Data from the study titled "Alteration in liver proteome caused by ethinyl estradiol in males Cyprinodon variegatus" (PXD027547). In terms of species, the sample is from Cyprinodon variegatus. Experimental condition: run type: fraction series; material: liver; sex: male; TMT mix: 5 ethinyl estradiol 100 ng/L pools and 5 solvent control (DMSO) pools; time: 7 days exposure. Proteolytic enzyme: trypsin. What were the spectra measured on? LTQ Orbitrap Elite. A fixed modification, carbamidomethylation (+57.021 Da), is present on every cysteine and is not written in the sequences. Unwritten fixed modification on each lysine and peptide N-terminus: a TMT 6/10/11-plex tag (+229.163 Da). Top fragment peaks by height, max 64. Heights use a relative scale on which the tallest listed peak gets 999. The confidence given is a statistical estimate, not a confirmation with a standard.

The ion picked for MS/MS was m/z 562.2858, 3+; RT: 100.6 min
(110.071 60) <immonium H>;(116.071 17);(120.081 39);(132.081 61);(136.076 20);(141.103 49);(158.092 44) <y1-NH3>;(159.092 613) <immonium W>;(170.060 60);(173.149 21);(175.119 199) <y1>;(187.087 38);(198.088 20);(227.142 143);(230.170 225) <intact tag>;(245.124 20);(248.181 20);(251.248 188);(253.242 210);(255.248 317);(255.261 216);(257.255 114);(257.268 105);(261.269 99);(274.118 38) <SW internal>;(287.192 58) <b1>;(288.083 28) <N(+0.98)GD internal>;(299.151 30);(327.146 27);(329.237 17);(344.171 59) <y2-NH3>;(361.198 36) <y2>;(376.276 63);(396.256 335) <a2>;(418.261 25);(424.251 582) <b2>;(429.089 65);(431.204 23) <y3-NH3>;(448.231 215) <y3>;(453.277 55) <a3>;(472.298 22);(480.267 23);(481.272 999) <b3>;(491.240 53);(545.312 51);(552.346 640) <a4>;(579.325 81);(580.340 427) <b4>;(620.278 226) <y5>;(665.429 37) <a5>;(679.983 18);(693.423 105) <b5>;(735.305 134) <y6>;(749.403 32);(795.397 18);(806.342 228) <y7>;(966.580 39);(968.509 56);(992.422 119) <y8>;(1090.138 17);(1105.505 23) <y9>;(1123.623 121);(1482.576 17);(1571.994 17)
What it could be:
* GHGVLWAN(+0.98)GDSWR	high, 99%
Molecular formula: C73[13C]4H110N21[15N]O21
Theoretical neutral mass: 1683.8320 Da
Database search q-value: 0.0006
Taxon: Cyprinodon variegatus
Precursor neutral mass: 1683.836 Da
Order taken from the database: G9-D10